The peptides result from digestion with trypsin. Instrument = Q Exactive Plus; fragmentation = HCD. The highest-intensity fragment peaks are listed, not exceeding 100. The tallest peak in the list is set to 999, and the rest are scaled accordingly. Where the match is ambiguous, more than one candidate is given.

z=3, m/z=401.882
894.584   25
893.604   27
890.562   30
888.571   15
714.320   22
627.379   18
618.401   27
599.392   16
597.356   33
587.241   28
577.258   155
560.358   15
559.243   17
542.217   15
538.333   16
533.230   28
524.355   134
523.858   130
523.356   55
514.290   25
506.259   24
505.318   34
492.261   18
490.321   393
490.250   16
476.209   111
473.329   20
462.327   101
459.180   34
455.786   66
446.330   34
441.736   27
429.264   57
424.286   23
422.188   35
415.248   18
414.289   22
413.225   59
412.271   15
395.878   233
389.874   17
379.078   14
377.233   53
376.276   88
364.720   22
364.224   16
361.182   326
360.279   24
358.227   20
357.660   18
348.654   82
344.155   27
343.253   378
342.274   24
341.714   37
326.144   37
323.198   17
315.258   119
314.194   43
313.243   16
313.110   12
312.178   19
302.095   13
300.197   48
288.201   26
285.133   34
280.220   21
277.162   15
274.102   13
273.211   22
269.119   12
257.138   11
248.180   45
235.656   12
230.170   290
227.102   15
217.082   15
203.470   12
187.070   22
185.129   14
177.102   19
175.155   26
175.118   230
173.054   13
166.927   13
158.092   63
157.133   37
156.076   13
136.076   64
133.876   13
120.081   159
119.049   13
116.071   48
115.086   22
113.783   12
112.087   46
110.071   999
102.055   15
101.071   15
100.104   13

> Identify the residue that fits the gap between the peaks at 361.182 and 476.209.
Gap: 115.027 | Match: aspartate (D) | Residue mass: 115.027

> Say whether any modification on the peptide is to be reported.
Yes, modified as follows: a TMT 6/10/11-plex tag on the N-terminus.

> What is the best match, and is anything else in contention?
[+229.1629]-IFHTDGER, high, 99%

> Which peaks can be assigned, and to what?
102.055 = E immonium; 110.071 = H immonium; 112.087 = R-17 immonium; 120.081 = F immonium; 158.092 = y1-17; 173.054 = DG internal; 175.118 = y1; 187.070 = GE internal; 217.082 = TD internal; 230.170 = intact tag; 257.138 = FH-28 internal; 274.102 = TDG internal; 285.133 = FH internal; 302.095 = DGE internal; 314.194 = b3^2; 315.258 = a1; 343.253 = b1; 344.155 = y3-17; 348.654 = y6-18^2; 357.660 = y6^2; 361.182 = y3; 364.720 = b4^2; 395.878 = parent-18^3; 413.225 = b5-18^2; 422.188 = y7-18^2; 441.736 = b6-18^2; 459.180 = y4-17; 462.327 = a2; 476.209 = y4; 490.321 = b2; 506.259 = b7-18^2; 559.243 = y5-18; 577.258 = y5; 627.379 = b3; 714.320 = y6